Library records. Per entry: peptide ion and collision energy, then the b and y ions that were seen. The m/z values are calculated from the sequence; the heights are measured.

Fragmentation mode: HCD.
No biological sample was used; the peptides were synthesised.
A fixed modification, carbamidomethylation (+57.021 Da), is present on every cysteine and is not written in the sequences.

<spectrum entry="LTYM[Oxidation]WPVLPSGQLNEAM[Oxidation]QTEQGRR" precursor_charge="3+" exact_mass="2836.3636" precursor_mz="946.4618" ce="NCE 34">
<mz>175.12 215.14 378.20 516.30 525.24 711.32 746.39 817.39 860.91 874.45 909.43 965.97 1015.51 1064.03 1092.52 1117.58 1157.07</mz>
<I>32 12 18 18 29 6 6 3 9 6 62 12 12 100 6 9 21</I>
<label>"y1" "b2" "b3" "y4" "b4" "b5" "y6" "y14^2+" "y15^2+" "y7" "y16^2+" "y17^2+" "y18^2+" "y19^2+" "y9" "b9" "y20^2+"</label>
</spectrum>

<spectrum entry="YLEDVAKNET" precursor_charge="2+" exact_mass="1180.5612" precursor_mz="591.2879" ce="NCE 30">
<mz>120.07 277.15 363.15 406.20 453.21 491.25 509.76 521.22 531.76 562.28 620.29 661.35 691.33 776.38 819.42 905.42 933.47 1018.51 1062.51</mz>
<I>51 100 8 14 2 40 3 18 5 62 7 21 4 41 2 87 15 15 13</I>
<label>"y1" "b2" "y3" "b3" "y8^2+" "y4" "y9^2+" "b4" "b9^2+" "y5" "b5" "y6" "b6" "y7" "b7" "y8" "b8" "y9" "b9"</label>
</spectrum>

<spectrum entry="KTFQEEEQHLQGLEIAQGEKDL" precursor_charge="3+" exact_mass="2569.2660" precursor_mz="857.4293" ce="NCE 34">
<mz>132.10 230.15 375.22 504.27 561.29 579.26 634.32 635.81 689.35 699.84 728.35 760.38 763.36 784.89 849.41 873.47 892.40 905.95 941.47 1020.46 1157.52 1172.62 1300.67</mz>
<I>5 30 90 15 40 100 15 35 15 50 50 45 15 40 95 15 20 15 20 60 20 25 10</I>
<label>"y1" "b2" "y3" "y4" "y5" "b9^2+" "b5" "b10^2+" "y6" "b11^2+" "b12^2+" "y7" "b6" "b13^2+" "b14^2+" "y8" "b7" "b15^2+" "b16^2+" "b8" "b9" "y11" "y12"</label>
</spectrum>